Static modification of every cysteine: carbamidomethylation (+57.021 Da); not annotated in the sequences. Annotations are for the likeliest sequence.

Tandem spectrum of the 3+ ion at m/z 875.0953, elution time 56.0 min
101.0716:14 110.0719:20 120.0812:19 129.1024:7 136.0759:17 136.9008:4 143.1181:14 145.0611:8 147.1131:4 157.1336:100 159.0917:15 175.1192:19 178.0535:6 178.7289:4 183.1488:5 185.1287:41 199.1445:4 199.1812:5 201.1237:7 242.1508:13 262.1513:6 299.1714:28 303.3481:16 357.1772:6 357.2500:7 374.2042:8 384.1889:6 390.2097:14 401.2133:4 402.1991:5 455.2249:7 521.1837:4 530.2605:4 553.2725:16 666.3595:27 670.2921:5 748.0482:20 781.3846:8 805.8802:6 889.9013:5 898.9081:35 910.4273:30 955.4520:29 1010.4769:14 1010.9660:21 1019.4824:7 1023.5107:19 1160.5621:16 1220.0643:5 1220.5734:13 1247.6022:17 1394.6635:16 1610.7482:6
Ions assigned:
* 175.1192 = y1+ +R
* 262.1513 = y2+ +S
* 390.2097 = y3+ +Q
* 553.2725 = y4+ +Y
* 666.3595 = y5+ +L
* 781.3846 = y6+ +D
* 910.4273 = y7+ +E
* 1023.5107 = y8+ +L
* 1160.5621 = y9+ +H
* 1247.6022 = y10+ +S
* 1394.6635 = y11+ +F
* 1610.7482 = y13+ +SE
* 805.8802 = y13++
* 898.9081 = y15++ +GE
* 955.4520 = y16++ +L
* 1019.4824 = y17++ +Q
* 185.1287 = b2+ +AL
* 889.9013 = y15-H2O++
* 1010.4769 = y17-H2O++
* 1010.9660 = y17-NH3++
* 455.2249 = b6-H2O+
* 157.1336 = a2+
* 145.0611 = internal SG
* 201.1237 = internal LS
* 242.1508 = internal LQ
* 299.1714 = internal GLQ
* 101.0716 = imm. Q
* 110.0719 = imm. H
* 120.0812 = imm. F
* 136.0759 = imm. Y
Assignment: ALSGSGLQLGESEFSHLEDLYQSR
Confidence: confident, 99%
PTMs: none
Elemental formula: C113H175N31O41
Mass error: +3.0 ppm
Bonds covered: 16 of 23
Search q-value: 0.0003
Measured neutral mass: 2622.264 Da
Residues whose order the peaks leave open: A1-L2, S3-L7, G10-E11, S12-E13

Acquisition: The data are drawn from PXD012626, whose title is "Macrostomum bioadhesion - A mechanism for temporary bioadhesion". The sample was prepared from Macrostomum lignano. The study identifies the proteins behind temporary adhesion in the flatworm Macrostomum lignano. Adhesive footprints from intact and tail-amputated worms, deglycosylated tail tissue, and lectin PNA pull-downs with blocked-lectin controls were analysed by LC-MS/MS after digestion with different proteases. Sample conditions: strain: DV1; material: tail tissue; extract: deglycosylated. Digest: trypsin. Peptides were fragmented with HCD and the spectra were recorded on Q Exactive.